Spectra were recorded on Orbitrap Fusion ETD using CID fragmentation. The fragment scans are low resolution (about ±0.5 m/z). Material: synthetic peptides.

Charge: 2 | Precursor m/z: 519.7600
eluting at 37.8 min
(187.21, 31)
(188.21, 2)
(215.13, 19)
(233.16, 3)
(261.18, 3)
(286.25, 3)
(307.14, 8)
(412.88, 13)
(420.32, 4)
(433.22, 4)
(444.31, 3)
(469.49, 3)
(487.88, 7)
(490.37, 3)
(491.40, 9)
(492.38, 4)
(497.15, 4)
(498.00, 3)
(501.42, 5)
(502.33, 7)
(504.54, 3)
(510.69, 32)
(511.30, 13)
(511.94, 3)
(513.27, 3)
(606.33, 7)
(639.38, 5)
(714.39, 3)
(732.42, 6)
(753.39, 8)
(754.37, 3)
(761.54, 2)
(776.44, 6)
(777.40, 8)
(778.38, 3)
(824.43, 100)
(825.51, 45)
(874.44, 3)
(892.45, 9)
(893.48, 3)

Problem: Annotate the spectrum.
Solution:
- y2, 307.14
- y3, 420.32
- y4, 606.33
- y5, 753.39
- y6, 824.43
- y6(2+), 412.88
- b2, 215.13
- b3, 286.25
- b4, 433.22
- b6, 732.42
- b7, 892.45
- b6-H2O, 714.39
- b7-H2O, 874.44
- a2, 187.21
- prec-H2O(2+), 510.69
- y5 13C, 754.37
- y6 13C, 825.51
- b7 13C, 893.48

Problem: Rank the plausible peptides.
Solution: TIAM(+15.99)WLC(+57.02)K - firm, 99%

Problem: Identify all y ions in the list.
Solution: y2, y3, y4, y5 and y6.